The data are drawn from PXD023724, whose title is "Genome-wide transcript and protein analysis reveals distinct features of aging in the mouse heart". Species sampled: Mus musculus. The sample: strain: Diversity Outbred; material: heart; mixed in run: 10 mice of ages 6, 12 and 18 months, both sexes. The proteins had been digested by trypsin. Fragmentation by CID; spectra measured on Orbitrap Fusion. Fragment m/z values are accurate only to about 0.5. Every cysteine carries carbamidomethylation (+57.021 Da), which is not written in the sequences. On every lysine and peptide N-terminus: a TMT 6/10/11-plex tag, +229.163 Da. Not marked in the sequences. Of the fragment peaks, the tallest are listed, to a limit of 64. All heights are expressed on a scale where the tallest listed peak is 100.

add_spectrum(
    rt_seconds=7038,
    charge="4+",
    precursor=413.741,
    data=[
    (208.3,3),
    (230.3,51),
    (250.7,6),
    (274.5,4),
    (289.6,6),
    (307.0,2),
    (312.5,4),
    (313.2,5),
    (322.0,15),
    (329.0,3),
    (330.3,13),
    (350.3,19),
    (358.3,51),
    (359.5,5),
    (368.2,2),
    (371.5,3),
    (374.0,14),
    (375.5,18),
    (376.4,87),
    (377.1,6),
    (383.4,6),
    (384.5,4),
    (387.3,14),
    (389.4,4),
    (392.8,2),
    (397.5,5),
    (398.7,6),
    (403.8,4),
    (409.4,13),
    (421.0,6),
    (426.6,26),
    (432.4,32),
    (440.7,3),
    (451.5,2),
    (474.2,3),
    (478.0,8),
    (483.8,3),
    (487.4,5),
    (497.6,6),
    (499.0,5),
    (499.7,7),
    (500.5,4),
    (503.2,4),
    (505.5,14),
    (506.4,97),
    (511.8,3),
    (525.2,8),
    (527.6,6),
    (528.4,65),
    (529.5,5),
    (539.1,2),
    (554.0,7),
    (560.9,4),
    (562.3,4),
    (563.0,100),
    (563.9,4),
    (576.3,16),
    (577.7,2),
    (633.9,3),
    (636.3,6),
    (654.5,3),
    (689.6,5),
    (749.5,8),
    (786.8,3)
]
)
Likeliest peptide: unidentified
Precursor neutral mass: 1650.935 Da